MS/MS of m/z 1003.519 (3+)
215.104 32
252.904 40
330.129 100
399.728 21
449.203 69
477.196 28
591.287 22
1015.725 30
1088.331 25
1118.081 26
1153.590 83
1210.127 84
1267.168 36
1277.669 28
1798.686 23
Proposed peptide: DVDFIIAEYYEHVEEAVWAVELLKK, probable
Molecular formula: C142H210N30O42
Calculated monoisotopic mass: 3007.5219 Da
Matched intensity: 65%
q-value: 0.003
Protein: Hcy-binding domain-containing protein (NEMVEDRAFT_v1g236455, A7RLS1)
Protein positions: 146-170
Measured neutral mass: 3007.535 Da
Fragment assignments: 1118.081 [y18++], 1153.590 [y19++ +A], 1210.127 [y20++ +I], 215.104 [b2 +DV], 330.129 [b3 +D], 477.196 [b4 +F], 449.203 [a4]

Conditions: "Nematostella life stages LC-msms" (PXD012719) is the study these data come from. The sample derives from Nematostella vectensis. The proteins underwent trypsin digestion. Which instrument and fragmentation? Q Exactive and HCD.